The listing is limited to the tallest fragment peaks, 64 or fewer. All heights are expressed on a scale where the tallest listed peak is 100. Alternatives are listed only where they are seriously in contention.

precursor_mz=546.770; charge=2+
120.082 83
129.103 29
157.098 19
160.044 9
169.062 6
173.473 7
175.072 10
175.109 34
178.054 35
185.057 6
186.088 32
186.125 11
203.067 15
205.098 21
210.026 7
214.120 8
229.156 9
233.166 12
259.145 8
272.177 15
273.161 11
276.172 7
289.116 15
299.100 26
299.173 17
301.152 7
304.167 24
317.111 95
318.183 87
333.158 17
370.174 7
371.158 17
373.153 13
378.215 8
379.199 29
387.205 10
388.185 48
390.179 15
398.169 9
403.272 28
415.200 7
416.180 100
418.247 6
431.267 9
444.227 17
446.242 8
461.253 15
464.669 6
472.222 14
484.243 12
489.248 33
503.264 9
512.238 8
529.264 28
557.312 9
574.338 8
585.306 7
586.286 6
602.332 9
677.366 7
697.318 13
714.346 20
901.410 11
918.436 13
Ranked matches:
  DSNVIGQFGVG (very high)
Calculated monoisotopic mass: 1091.5247 Da
Bonds covered: 7 of 10
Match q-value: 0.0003
Peptide ends: one end was not made by the enzyme
Fragment annotation:
120.082,imm(F)
157.098,y2-H2O
175.072,a2
175.109,y2
185.057,b2-H2O
186.088,internal GQ
203.067,b2
205.098,internal FG
214.120,y3-H2O
289.116,a3
299.100,b3-H2O
299.173,internal IGQ
301.152,internal SNV
304.167,internal FGV
317.111,b3
333.158,internal GQF
379.199,y4
388.185,a4
390.179,internal GQFG
398.169,b4-H2O
416.180,b4
446.242,internal IGQF
512.238,b5-NH3
529.264,b5
586.286,b6
677.366,y7
697.318,b7-NH3
714.346,b7
901.410,b9-NH3
918.436,b9

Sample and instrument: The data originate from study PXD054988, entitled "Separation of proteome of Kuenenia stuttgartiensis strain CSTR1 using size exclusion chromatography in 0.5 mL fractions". Derived from Candidatus Kuenenia stuttgartensis. Sample details: run type: fraction series; strain: CSTR1; material: cell extract; extract: size exclusion fraction F17 (0.5 mL); fraction: F17. The protease here was trypsin. Setup: Orbitrap Fusion, HCD.